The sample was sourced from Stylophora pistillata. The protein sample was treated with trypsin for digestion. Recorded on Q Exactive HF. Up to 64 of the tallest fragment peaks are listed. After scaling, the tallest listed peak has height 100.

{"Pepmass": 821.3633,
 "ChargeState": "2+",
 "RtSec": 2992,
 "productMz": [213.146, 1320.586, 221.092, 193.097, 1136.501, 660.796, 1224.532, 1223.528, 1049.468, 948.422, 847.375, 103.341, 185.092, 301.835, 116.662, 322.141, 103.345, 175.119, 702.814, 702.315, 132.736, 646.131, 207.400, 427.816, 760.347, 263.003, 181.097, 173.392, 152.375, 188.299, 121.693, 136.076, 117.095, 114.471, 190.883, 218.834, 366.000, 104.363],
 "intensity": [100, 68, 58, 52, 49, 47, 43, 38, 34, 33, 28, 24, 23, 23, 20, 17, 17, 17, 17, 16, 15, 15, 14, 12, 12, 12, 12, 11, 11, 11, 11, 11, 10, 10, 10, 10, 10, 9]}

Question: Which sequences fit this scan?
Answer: GYTPSSTTSVC(+57.02)YYR (0.99)

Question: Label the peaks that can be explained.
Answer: 136.076 = imm Y, 175.119 = y_1, 185.092 = PS internal, 193.097 = a_2, 221.092 = b_2, 322.141 = b_3, 660.796 = y_11++, 702.315 = y_12-H2O++, 702.814 = y_12-NH3++, 760.347 = y_5, 847.375 = y_6, 948.422 = y_7, 1049.468 = y_8, 1136.501 = y_9, 1223.528 = y_10, 1224.532 = y_10 isotope, 1320.586 = y_11